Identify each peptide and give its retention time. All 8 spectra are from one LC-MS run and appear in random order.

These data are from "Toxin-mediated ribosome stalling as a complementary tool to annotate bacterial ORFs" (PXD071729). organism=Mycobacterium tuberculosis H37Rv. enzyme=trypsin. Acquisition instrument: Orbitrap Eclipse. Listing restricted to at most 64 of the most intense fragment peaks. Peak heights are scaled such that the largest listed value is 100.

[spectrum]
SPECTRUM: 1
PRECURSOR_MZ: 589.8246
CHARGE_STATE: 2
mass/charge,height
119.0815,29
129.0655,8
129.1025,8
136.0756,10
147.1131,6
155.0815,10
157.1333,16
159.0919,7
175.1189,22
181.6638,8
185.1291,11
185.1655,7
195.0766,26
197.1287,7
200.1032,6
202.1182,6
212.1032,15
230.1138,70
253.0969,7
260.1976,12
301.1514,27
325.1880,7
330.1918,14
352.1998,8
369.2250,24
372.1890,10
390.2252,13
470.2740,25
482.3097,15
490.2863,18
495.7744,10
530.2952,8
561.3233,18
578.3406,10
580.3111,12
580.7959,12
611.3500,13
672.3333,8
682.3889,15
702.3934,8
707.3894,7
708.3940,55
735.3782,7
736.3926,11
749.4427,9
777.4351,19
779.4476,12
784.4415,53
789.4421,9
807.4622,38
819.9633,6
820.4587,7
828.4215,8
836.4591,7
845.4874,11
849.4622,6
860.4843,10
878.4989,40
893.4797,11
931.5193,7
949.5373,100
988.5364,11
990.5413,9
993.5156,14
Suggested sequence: TQAAVFATELK
ID confidence: 0.99
Close rivals: none found
Peak identities:
y1-18 129.1025
y1 147.1131
a2 202.1182
b2-18 212.1032
b2 230.1138
y2 260.1976
b3 301.1514
b4 372.1890
y4 490.2863
y10-18^2+ 530.2952
y5 561.3233
b7-17 672.3333
y6 708.3940
y7 807.4622
y8-18 860.4843
y8 878.4989
y9-18 931.5193
y9 949.5373
Another precursor seems to contribute: GAAPGRPVAPGGPAELPPR (3+), giving b2 129.0655, y1 175.1189, b3 200.1032, y3 369.2250, y4 482.3097, y5 611.3500, y6 682.3889, b9 777.4351, y7 779.4476, y8 836.4591, y9 893.4797, b12 988.5364, y10 990.5413
tR = 69.8 min

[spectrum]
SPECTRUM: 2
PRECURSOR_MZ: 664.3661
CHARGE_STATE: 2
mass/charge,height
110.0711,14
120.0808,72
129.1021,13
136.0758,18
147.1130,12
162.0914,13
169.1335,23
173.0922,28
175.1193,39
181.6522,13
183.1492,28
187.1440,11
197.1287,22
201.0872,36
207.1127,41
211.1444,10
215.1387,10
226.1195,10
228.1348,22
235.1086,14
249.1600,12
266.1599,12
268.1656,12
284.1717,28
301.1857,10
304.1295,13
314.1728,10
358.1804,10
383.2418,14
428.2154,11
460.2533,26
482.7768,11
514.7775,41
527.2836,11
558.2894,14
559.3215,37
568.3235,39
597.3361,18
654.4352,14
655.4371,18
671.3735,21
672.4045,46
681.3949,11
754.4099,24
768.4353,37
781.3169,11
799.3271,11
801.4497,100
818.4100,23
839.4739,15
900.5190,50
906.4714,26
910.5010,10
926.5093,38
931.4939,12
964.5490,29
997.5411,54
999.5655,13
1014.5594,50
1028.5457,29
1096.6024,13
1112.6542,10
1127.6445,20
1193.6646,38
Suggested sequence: AELNVEIVAVDR
ID confidence: 0.99
Close rivals: none found
Peak identities:
a2 173.0922
y1 175.1193
b2 201.0872
b3 314.1728
b4 428.2154
y4 460.2533
b5 527.2836
y5 559.3215
y6 672.4045
y7 801.4497
y8 900.5190
y9-17 997.5411
y9 1014.5594
y10 1127.6445
Another precursor seems to contribute: FSSFNDTPVASASIGQVHK (3+), giving y1 147.1130, b2 235.1086, y2 284.1717, y3 383.2418, y5 568.3235, y7 768.4353, b7 799.3271, y8 839.4739, y9 926.5093, y12 1193.6646
tR = 87.6 min

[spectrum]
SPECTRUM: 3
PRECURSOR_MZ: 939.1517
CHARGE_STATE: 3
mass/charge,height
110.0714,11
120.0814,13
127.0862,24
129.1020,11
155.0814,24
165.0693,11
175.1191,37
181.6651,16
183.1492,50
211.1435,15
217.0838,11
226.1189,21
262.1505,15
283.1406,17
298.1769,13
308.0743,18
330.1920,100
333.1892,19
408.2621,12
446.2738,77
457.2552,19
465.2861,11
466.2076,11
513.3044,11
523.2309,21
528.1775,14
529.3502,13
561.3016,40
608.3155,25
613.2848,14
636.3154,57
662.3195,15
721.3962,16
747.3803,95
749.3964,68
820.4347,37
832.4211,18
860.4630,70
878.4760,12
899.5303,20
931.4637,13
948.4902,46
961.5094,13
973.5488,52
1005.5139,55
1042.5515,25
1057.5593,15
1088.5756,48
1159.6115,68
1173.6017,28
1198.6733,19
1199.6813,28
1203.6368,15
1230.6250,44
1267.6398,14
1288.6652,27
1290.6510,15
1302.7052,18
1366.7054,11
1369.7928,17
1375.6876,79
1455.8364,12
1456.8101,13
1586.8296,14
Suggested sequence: GGVDHGLIAQGPAGPISEADLLWDLASR
ID confidence: 0.99
Close rivals: none found
Peak identities:
immonium H 110.0714
GP-28 internal 127.0862
GP internal 155.0814
y1 175.1191
PI-28 internal 183.1492
PI internal 211.1435
SE internal 217.0838
GPA internal 226.1189
y2 262.1505
QGP internal 283.1406
PIS internal 298.1769
y3 333.1892
y4 446.2738
b5 466.2076
b6 523.2309
y5 561.3016
a7 608.3155
PISEAD internal 613.2848
b7 636.3154
a8 721.3962
y6 747.3803
b8 749.3964
b9 820.4347
y7 860.4630
b10-17 931.4637
b10 948.4902
y8 973.5488
b11 1005.5139
y9 1088.5756
y10 1159.6115
b13 1173.6017
b14 1230.6250
y11 1288.6652
y12 1375.6876
tR = 117.7 min

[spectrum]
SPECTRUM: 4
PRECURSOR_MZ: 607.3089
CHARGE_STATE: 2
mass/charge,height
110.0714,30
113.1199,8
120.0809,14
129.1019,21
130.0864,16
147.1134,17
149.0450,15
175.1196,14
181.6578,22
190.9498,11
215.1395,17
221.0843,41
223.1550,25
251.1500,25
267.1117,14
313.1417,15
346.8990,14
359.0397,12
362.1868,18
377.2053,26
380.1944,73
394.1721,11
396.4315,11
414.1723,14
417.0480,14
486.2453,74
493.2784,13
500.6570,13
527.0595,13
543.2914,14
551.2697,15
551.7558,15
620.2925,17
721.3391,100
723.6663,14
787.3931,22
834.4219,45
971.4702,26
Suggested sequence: LEHITQDTEK
ID confidence: 0.99
Close rivals: none found
Peak identities:
immonium H 110.0714
y1-18 129.1019
y1-17 130.0864
y1 147.1134
a2 215.1395
HI-28 internal 223.1550
HI internal 251.1500
EH internal 267.1117
b3-18 362.1868
y3 377.2053
b3 380.1944
y8^2+ 486.2453
b4 493.2784
y5 620.2925
y6 721.3391
y7 834.4219
tR = 28.7 min

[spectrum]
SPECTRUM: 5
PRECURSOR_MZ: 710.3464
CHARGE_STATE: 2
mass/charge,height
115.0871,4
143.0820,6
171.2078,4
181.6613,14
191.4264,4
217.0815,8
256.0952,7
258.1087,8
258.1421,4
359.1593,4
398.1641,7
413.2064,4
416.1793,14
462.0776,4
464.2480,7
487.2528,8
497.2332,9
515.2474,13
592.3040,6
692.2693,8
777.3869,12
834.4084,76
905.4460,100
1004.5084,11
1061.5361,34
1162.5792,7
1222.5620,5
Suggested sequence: AADTGVAGGQQSTTR
ID confidence: 0.99
Close rivals: none found
Peak identities:
a2 115.0871
b2 143.0820
DT internal 217.0815
b3 258.1087
b4 359.1593
b5-18 398.1641
b5 416.1793
y4 464.2480
a6 487.2528
b6-18 497.2332
b6 515.2474
y5 592.3040
y7 777.3869
y8 834.4084
y9 905.4460
y10 1004.5084
y11 1061.5361
y12 1162.5792
tR = 23.7 min

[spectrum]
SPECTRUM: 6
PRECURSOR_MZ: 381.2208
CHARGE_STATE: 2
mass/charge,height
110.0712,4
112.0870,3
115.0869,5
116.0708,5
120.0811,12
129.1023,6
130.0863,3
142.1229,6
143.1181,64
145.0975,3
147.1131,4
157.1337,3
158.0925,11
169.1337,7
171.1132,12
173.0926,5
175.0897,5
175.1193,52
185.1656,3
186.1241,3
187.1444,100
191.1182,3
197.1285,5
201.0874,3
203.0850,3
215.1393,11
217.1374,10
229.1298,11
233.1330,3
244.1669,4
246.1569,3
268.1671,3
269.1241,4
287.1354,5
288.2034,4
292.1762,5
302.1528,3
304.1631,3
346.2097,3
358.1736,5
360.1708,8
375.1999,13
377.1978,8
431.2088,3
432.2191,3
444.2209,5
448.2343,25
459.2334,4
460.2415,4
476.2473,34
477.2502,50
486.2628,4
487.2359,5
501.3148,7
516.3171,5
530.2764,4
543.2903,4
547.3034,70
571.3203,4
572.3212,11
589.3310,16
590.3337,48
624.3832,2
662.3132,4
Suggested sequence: TIVAMAR
ID confidence: 0.99
Close rivals: none found
Peak identities:
immonium R-17 112.0870
VA-28 internal 143.1181
y1-17 158.0925
VA internal 171.1132
AM-28 internal 175.0897
y1 175.1193
a2 187.1444
b2-18 197.1285
AM internal 203.0850
b2 215.1393
y2-17 229.1298
y2 246.1569
VAM internal 302.1528
y3-17 360.1708
y3 377.1978
y4-17 431.2088
y4 448.2343
y5-17 530.2764
y5 547.3034
tR = 44.0 min

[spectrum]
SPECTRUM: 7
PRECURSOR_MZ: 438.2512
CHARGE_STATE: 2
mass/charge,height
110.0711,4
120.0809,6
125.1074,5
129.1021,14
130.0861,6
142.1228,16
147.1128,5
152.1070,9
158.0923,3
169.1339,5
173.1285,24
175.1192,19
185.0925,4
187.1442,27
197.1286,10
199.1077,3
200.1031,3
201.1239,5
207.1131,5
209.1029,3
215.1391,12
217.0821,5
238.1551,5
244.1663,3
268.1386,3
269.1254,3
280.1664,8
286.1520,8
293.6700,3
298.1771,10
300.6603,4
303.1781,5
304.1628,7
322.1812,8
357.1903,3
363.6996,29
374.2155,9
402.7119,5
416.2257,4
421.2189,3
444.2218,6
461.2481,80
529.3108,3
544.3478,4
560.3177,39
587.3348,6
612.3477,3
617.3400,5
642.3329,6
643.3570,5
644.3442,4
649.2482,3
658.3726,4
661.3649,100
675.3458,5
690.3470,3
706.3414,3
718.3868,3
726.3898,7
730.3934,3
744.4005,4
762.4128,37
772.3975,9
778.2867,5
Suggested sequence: LTTVSAQR
ID confidence: 0.99
Close rivals: none found
Peak identities:
y1-17 158.0923
TV-28 internal 173.1285
y1 175.1192
a2 187.1442
b2-18 197.1286
AQ internal 200.1031
TV internal 201.1239
b2 215.1391
y2-17 286.1520
b3-18 298.1771
y2 303.1781
y6-18^2+ 322.1812
y3-17 357.1903
y3 374.2155
y4-17 444.2218
y4 461.2481
y5 560.3177
y6-18 643.3570
y6-17 644.3442
y6 661.3649
y7-18 744.4005
y7 762.4128
tR = 28.5 min

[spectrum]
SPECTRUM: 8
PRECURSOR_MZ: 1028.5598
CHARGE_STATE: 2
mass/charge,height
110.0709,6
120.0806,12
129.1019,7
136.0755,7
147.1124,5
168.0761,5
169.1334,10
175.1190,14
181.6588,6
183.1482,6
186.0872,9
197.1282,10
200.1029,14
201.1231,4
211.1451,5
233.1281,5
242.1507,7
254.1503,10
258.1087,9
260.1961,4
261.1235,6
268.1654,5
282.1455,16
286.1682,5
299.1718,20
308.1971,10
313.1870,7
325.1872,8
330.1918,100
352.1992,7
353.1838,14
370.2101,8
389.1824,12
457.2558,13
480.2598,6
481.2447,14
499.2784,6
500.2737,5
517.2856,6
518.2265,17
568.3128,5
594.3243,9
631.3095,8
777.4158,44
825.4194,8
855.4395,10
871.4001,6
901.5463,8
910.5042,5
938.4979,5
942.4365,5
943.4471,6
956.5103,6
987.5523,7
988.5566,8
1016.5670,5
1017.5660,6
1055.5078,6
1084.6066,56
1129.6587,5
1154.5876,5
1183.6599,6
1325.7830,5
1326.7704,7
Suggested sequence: QGIAQLFDVPPLPYQELK
ID confidence: 0.99
Close rivals: none found
Peak identities:
immonium F 120.0806
y1-18 129.1019
immonium Y 136.0755
y1 147.1124
b2-18 168.0761
b2 186.0872
GIA internal 242.1507
y2 260.1961
b3-17 282.1455
b3 299.1718
PPL internal 308.1971
IAQ internal 313.1870
b4-18 352.1992
b4-17 353.1838
b4 370.2101
PYQ internal 389.1824
b5-18 480.2598
b5-17 481.2447
y4-17 500.2737
PYQE internal 518.2265
PPLPY internal 568.3128
b6-17 594.3243
PYQEL internal 631.3095
y6 777.4158
b8-18 855.4395
y8 987.5523
y8 isotope 988.5566
y9 1084.6066
y10 1183.6599
tR = 115.3 min